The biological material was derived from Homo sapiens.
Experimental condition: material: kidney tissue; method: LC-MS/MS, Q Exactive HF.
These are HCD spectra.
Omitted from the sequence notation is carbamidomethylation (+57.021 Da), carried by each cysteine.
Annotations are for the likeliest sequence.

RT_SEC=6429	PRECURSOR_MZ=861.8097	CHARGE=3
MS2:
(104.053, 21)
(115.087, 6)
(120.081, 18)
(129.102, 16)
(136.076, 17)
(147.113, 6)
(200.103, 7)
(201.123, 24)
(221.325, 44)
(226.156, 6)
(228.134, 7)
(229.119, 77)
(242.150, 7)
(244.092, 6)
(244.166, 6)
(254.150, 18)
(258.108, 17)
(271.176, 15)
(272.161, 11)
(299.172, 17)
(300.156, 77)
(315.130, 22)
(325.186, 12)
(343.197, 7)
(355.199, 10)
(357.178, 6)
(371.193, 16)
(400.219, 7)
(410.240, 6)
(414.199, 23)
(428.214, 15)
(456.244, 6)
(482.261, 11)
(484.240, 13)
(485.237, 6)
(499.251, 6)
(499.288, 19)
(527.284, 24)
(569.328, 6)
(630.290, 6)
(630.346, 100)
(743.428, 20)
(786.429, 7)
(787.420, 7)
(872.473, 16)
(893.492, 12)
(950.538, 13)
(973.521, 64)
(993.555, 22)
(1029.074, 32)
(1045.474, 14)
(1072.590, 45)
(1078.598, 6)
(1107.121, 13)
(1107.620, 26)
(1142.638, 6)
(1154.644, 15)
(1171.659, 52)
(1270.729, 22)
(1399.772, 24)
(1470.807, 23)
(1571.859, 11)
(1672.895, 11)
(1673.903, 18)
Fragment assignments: 129.102 -> y1-H2O, 147.113 -> y1, 200.103 -> internal-AAG, 201.123 -> a2, 226.156 -> internal-PK, 228.134 -> internal-AGV, 229.119 -> b2, 258.108 -> internal-DAA, 272.161 -> a3, 299.172 -> internal-AAGV, 300.156 -> b3, 315.130 -> internal-DAAG, 343.197 -> a4, 355.199 -> internal-PKE, 371.193 -> b4, 400.219 -> a5, 428.214 -> b5, 484.240 -> internal-PKEE, 499.288 -> a6, 527.284 -> b6, 630.346 -> y5, 743.428 -> y6, 786.429 -> y14²⁺, 872.473 -> y7, 893.492 -> y16²⁺, 973.521 -> y8, 993.555 -> y18²⁺, 1029.074 -> y19²⁺, 1072.590 -> y9, 1078.598 -> y20²⁺, 1107.121 -> y21²⁺, 1107.620 -> y21²⁺+i, 1142.638 -> y22²⁺, 1154.644 -> b23²⁺, 1171.659 -> y10, 1270.729 -> y11, 1399.772 -> y12, 1470.807 -> y13, 1571.859 -> y14, 1672.895 -> y15, 1673.903 -> y15+i
Proposed peptides:
* LDAAGVASLLTTAEVVVTEIPKEEK (99%)
PTMs: none
Chemical formula: C114H195N27O40
Calculated monoisotopic mass: 2582.4055 Da
Precursor error: +0.7 ppm
Intensity explained: 77%
Bond coverage: 20 of 24
Protein: 60 kDa heat shock protein, mitochondrial (HSPD1, P10809)
Order taken from the database: L1-D2, S8-L9, P21-E23